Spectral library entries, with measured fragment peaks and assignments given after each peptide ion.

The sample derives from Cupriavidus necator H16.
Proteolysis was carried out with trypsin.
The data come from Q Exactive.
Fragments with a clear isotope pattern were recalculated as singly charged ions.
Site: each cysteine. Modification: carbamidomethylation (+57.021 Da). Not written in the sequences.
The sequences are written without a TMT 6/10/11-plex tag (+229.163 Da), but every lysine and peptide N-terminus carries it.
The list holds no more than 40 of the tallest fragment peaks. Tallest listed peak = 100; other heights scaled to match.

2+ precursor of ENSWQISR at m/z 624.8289
101.072 Th, 4 = imm. Q
110.072 Th, 6
112.088 Th, 6 = imm. R-NH3
116.072 Th, 3
120.082 Th, 4
136.077 Th, 7
158.093 Th, 8 = y1-NH3
159.093 Th, 9 = imm. W
167.094 Th, 6
173.151 Th, 4
175.120 Th, 32 = y1
183.089 Th, 3
186.154 Th, 3
225.044 Th, 2
230.172 Th, 26 = tag ion
245.126 Th, 6 = y2-NH3
262.153 Th, 3 = y2
273.119 Th, 2
331.220 Th, 4 = a1
359.215 Th, 6 = b1
376.278 Th, 7
473.258 Th, 3 = b2
549.247 Th, 4
560.290 Th, 12 = b3
632.311 Th, 5
718.374 Th, 8 = a4
746.371 Th, 11 = b4
846.433 Th, 3 = a5
874.427 Th, 16 = b5
890.450 Th, 7 = y7
987.513 Th, 3 = b6
1019.494 Th, 3
1074.536 Th, 3 = b7
1076.512 Th, 7
1091.525 Th, 3
1093.535 Th, 48
1133.638 Th, 3
1218.647 Th, 2
1230.638 Th, 12
1248.658 Th, 100 = p
Posterior probability: 99%